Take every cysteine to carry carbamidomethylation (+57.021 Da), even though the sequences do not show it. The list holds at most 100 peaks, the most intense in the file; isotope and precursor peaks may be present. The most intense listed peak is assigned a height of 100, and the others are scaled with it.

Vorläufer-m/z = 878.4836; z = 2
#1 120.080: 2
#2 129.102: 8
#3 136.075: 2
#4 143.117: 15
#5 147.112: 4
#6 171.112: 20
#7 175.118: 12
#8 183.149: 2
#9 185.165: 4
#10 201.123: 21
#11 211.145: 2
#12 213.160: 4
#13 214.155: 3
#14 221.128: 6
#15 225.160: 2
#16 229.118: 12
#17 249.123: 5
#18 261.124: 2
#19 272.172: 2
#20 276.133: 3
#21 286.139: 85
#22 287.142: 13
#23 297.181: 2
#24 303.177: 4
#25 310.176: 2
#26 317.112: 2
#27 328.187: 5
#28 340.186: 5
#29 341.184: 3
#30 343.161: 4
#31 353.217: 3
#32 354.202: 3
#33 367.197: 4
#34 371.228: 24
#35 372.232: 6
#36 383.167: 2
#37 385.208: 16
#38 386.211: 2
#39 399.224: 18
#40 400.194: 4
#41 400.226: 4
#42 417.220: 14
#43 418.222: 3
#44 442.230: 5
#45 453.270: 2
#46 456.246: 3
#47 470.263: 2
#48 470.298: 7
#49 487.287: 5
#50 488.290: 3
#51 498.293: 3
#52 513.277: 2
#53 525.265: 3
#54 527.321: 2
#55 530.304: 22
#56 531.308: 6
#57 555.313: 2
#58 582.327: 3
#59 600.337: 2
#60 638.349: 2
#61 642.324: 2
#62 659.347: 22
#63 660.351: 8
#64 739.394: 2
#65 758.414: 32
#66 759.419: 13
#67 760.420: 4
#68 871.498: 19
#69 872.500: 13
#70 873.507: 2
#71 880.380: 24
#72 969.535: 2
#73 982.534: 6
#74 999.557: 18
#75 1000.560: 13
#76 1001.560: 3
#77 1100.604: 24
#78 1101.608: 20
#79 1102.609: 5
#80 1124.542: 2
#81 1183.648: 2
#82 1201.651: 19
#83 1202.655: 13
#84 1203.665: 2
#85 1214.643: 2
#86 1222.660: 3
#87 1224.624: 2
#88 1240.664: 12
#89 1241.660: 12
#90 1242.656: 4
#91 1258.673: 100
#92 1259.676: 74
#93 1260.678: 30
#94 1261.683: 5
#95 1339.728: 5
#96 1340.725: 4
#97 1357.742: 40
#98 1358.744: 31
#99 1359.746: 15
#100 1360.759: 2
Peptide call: GIDIVGTTQIVELNQR 99%
Formula: C75H130N22O26 | Explained intensity: 86% | Bonds covered: 14 of 15 | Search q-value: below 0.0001 | Residues the ladder does not order: G1-I2
Matched peaks: {"1258.673": "y11", "286.139": "b3", "1259.676": "y11 isotope", "1357.742": "y12", "758.414": "y6", "1358.744": "y12 isotope", "1260.678": "y11 2nd isotope", "1100.604": "y9", "371.228": "a4", "659.347": "y5", "530.304": "y4", "201.123": "ID-CO internal", "1101.608": "y9 isotope", "171.112": "b2", "1201.651": "y10", "871.498": "y7", "999.557": "y8", "399.224": "b4", "385.208": "DIVG internal", "143.117": "a2", "1359.746": "y12 2nd isotope", "417.220": "y3", "1000.560": "y8 isotope", "872.500": "y7 isotope", "759.419": "y6 isotope", "1202.655": "y10 isotope", "287.142": "b3 isotope", "175.118": "y1", "1240.664": "y11-H2O", "229.118": "ID internal", "1241.660": "y11-H2O isotope", "660.351": "y5 isotope", "470.298": "a5", "372.232": "a4 isotope", "982.534": "y8-NH3", "531.308": "y4 isotope", "1261.683": "y11 3rd isotope", "1102.609": "y9 2nd isotope", "328.187": "DIV internal", "185.165": "IV-CO internal", "303.177": "y2", "1242.656": "y11-H2O 2nd isotope", "400.226": "b4 isotope", "213.160": "IV internal", "400.194": "y3-NH3", "760.420": "y6 2nd isotope", "1001.560": "y8 2nd isotope", "418.222": "y3 isotope", "456.246": "VELN internal", "498.293": "b5", "1360.759": "y12 3rd isotope", "873.507": "y7 2nd isotope", "1203.665": "y10 2nd isotope", "642.324": "y5-NH3", "527.321": "a6", "1183.648": "y10-H2O", "638.349": "b7-H2O", "739.394": "b8-H2O", "386.211": "DIVG internal isotope", "470.263": "QIVE internal", "555.313": "b6", "513.277": "y4-NH3"}

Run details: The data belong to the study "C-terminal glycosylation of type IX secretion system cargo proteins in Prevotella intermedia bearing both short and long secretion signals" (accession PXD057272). Sample source (organism): Prevotella intermedia ATCC 25611 = DSM 20706. Sample details: strain: ATCC 25611; medium: brain-heart infusion and tryptic soy broth with hemin, vitamin K and cysteine; time: 24 h growth. Proteolysis was carried out with trypsin. The peptides were measured on Orbitrap Fusion Lumos.